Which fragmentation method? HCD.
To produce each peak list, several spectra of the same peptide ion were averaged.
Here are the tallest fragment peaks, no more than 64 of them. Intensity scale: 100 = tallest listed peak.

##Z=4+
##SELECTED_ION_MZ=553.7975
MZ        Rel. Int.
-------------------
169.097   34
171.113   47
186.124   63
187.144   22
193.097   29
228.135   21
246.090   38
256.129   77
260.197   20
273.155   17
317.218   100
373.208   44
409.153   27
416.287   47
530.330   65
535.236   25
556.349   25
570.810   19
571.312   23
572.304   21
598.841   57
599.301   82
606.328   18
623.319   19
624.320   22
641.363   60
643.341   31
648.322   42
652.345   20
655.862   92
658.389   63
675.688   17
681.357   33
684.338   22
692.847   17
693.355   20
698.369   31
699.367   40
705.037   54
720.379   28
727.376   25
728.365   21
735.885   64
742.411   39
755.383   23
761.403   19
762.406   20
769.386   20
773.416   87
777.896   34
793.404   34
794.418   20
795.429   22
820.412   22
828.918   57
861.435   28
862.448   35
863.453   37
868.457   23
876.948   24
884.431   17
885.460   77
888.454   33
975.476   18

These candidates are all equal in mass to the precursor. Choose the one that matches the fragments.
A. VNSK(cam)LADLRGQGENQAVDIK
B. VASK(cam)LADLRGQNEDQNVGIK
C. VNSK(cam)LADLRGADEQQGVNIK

Final answer: B, VASK(cam)LADLRGQNEDQNVGIK.

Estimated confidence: high
Not ruled out: (cam)-VASKLADLRGQNEDQNVGIK: very low
Marked peaks for the first candidate: 317.218 y3, 655.862 b12++, 773.416 y7, 885.460 y16++, 530.330 y5, 735.885 y13++, 658.389 y6, 641.363 y6-NH3, 598.841 b11++, 828.918 y15++, 705.037 y19+++, 171.113 b2, 416.287 y4, 742.411 b7, 793.404 y14++, 777.896 b14++, 681.357 y18+++, 720.379 b13++, 727.376 y13-NH3++, 556.349 b5, 876.948 y16-NH3++, 820.412 y15-NH3++, 652.345 y17+++, 260.197 y2, 769.386 b14-NH3++, 273.155 int. SK(cam)